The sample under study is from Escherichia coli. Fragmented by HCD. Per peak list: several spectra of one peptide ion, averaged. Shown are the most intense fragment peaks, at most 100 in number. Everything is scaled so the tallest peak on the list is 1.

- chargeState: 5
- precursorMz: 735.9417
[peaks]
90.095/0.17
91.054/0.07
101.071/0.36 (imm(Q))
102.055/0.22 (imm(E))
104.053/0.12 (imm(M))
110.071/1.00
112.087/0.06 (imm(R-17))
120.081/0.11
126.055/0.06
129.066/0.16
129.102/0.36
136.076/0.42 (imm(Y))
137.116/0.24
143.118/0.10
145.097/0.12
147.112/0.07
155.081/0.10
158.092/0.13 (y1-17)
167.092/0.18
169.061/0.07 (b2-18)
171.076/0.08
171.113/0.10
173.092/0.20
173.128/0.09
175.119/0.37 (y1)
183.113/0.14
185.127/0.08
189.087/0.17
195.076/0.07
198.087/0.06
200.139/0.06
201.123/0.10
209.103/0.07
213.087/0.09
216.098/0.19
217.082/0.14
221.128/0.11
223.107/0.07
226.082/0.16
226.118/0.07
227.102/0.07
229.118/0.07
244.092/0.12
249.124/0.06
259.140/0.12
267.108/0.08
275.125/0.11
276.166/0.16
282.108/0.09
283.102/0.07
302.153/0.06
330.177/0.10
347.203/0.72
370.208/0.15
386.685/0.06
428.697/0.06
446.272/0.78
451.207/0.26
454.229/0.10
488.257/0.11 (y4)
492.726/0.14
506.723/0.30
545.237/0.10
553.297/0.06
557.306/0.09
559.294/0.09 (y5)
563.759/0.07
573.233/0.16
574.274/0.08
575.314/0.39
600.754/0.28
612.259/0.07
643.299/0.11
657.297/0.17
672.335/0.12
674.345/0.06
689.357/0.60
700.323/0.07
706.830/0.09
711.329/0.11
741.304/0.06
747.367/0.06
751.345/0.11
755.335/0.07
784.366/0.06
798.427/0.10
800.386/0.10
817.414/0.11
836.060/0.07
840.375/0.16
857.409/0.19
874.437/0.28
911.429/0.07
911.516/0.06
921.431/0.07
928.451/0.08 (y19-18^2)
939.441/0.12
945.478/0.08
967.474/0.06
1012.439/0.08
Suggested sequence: ADAASM(+15.99)QRYSTEMMNVISAGLDKSATDAANAAQNR
ID confidence: 0.20
Other contenders: ADAASMQRYSTEM(+15.99)MNVISAGLDKSATDAANAAQNR (confidence 0.20); ADAASMQRYSTEMM(+15.99)NVISAGLDKSATDAANAAQNR (confidence 0.20)
These differ only in where the modification sits.